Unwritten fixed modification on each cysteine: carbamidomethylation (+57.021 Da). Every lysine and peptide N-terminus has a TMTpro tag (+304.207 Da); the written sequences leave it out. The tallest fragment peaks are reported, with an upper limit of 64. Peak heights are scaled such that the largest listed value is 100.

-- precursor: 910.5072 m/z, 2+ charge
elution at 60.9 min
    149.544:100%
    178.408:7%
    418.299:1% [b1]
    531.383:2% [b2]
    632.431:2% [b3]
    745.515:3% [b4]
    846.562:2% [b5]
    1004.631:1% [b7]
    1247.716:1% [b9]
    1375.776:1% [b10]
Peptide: IITITGTQDQIQNA
Confidence in the match: good
PTMs: only the fixed ones
Chemical formula: C72[13C]7H135N19[15N]2O27
Calculated monoisotopic mass: 1819.0012 Da
Share of listed intensity explained: 11%
Backbone bonds with an ion: 8 of 13
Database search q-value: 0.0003
From protein: Heterogeneous nuclear ribonucleoprotein K (HNRNPK, P61978)
Protein positions: 434-447
Species: Homo sapiens
Residues whose order the peaks leave open: G6-T7, Q8-D9, I11-A14

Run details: The sample material stems from Homo sapiens. The sample: strain: HCT116; material: cell lysate; extract: soluble fraction after 48-58 °C heat gradient; multiplexed treatments: water control, O-acetyl-ADP-ribose, ADP-ribose, nicotinamide, NAD, AMP (1 mM each). The digesting enzyme was trypsin. The instrument was Orbitrap Fusion Lumos, and the fragmentation method was HCD.